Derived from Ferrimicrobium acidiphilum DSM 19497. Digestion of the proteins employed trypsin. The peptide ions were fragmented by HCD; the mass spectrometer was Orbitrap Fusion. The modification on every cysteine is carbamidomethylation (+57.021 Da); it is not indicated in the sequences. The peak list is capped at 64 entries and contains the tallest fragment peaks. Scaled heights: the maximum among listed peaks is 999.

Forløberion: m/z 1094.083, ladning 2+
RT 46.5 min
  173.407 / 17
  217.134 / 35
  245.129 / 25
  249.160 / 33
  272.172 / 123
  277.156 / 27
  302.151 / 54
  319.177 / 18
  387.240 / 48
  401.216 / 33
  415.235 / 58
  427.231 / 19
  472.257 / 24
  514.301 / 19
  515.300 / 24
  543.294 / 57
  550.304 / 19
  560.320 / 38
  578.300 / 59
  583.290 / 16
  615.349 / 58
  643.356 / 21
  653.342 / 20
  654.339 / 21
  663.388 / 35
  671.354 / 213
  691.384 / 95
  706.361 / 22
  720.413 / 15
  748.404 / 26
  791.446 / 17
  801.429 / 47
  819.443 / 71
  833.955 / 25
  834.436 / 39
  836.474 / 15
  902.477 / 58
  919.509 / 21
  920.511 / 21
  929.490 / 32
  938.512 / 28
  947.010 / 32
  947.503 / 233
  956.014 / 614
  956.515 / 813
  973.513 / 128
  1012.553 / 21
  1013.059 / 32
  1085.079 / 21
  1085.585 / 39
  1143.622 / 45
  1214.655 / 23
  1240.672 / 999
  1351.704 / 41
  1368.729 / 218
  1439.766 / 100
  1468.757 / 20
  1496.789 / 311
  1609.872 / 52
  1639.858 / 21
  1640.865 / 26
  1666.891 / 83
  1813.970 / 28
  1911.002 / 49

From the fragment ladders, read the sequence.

Precursor m/z = 1094.083, charge = 2+, neutral mass = 2186.151 Da.

y series | from C-terminus | start H2O + H+ (19.018):
y2 272.172: +253.154 = a gap that may be P + R (this step gives no order)
y3 401.216: +129.044 = E
y4 514.301: +113.085 = L/I
y5 615.349: +101.048 = T
y6 801.429: +186.080 = W
y7 902.477: +101.048 = T
y8 973.513: +71.036 = A
y10 1143.622: +170.109 = a gap that may be A + V, or G + L/I (this step gives no order)
y11 1240.672: +97.050 = P
y12 1368.729: +128.057 = Q
y13 1439.766: +71.037 = A
y14 1496.789: +57.023 = G
y15 1609.872: +113.083 = L/I
y16 1666.891: +57.019 = G
y17 1813.970: +147.079 = F
From the end of the y ladder to the whole peptide (MH+): 373.19 = an open gap

The b series goes from the N-terminus, and its starting value is a proton (1.007):
b2 277.156: +276.149 = a gap that may be L/I + Y (this step gives no order)
b? 578.300: +301.144 = an open gap
b? 691.384: +113.084 = L/I
b? 748.404: +57.020 = G
b? 819.443: +71.039 = A
b? 947.503: +128.060 = Q
b? 1214.655: +267.152 = an open gap

b 277.156 plus y 1813.970 differs from the neutral mass plus two protons by 97.04 = P

Putting the steps together: [276.149 Da]PFGLGAQP[170.109 Da]ATWTLE[253.154 Da]. This is not a full sequence. L = Leu or Ile.

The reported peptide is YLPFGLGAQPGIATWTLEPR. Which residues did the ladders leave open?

276.149: YL, 276.147 by calculation
170.109: GI, 170.106 by calculation
253.154: PR, 253.154 by calculation
The whole peptide comes to 2186.152 Da, against 2186.151 measured.

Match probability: 99%
Fragment assignments:
| m/z | ion |
|---|---|
| 272.172 | y2 |
| 401.216 | y3 |
| 514.301 | y4 |
| 615.349 | y5 |
| 801.429 | y6 |
| 902.477 | y7 |
| 973.513 | y8 |
| 1143.622 | y10 |
| 1240.672 | y11 |
| 1368.729 | y12 |
| 1439.766 | y13 |
| 1496.789 | y14 |
| 1609.872 | y15 |
| 1666.891 | y16 |
| 833.955 | y16++ |
| 1813.970 | y17 |
| 1911.002 | y18 |
| 956.014 | y18++ |
| 1012.553 | y19++ |
| 277.156 | b2 |
| 578.300 | b5 |
| 691.384 | b6 |
| 748.404 | b7 |
| 819.443 | b8 |
| 947.503 | b9 |
| 1214.655 | b12 |
| 1351.704 | y12-NH3 |
| 947.010 | y18-H2O++ |
| 929.490 | b9-H2O |
| 249.160 | a2 |
| 550.304 | a5 |
| 663.388 | a6 |
| 720.413 | a7 |
| 791.446 | a8 |
| 919.509 | a9 |
| 1085.079 | precursor-H2O++ |
| 1085.585 | precursor-NH3++ |
| 217.134 | int(PF-CO) |
| 245.129 | int(PF) |
| 302.151 | int(PFG) |
| 415.235 | int(LPFG) |
| 472.257 | int(IATW) |
| 543.294 | int(PFGLGA) |
| 920.511 | a9 13C |
| 956.515 | y18++ 13C |
| 1013.059 | y19++ 13C |